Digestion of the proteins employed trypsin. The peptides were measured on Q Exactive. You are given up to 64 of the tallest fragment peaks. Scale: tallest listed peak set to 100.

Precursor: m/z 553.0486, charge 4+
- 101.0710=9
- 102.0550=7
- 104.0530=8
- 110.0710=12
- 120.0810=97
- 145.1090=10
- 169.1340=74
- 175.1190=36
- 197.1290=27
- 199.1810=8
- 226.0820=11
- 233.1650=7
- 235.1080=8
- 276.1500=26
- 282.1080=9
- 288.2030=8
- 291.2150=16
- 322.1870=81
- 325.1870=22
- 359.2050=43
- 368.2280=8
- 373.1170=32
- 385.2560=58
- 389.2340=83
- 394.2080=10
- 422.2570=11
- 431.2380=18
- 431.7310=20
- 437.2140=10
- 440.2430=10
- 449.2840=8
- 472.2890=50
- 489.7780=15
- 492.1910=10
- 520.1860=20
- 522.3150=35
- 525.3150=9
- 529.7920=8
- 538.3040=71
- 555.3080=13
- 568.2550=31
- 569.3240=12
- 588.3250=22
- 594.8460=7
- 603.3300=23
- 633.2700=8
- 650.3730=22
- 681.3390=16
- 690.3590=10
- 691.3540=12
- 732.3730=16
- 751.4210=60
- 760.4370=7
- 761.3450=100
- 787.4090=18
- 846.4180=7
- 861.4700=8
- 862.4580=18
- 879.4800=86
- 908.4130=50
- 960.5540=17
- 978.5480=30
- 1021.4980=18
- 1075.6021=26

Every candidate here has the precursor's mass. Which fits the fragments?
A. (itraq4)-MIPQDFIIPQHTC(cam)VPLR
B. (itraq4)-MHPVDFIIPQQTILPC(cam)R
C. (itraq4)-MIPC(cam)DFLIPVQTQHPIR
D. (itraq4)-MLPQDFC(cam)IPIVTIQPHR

The answer is C, (itraq4)-MIPC(cam)DFLIPVQTQHPIR. Matches (b and y ions) = 6 for A, 2 for B, 20 for C and 6 for D.

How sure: 99%
Fragment annotation: 101.0710 [immonium Q], 104.0530 [immonium M], 110.0710 [immonium H], 120.0810 [immonium F], 145.1090 [intact tag], 169.1340 [PV-CO internal], 175.1190 [y1], 197.1290 [PV internal], 276.1500 [b1], 288.2030 [y2], 325.1870 [PVQ internal], 359.2050 [y9(3+)], 368.2280 [y3-NH3], 373.1170 [PC(cam)D internal], 385.2560 [y3], 389.2340 [b2], 431.2380 [y7-H2O(2+)], 431.7310 [y7-NH3(2+)], 440.2430 [y7(2+)], 489.7780 [y8(2+)], 520.1860 [PC(cam)DF internal], 522.3150 [y4], 529.7920 [y9-NH3(2+)], 538.3040 [y9(2+)], 594.8460 [y10(2+)], 633.2700 [PC(cam)DFL internal], 650.3730 [y5], 691.3540 [PVQTQH internal], 751.4210 [y6], 761.3450 [b5], 861.4700 [y7-H2O], 862.4580 [y14(2+)], 879.4800 [y7], 908.4130 [b6], 978.5480 [y8], 1021.4980 [b7], 1075.6021 [y9]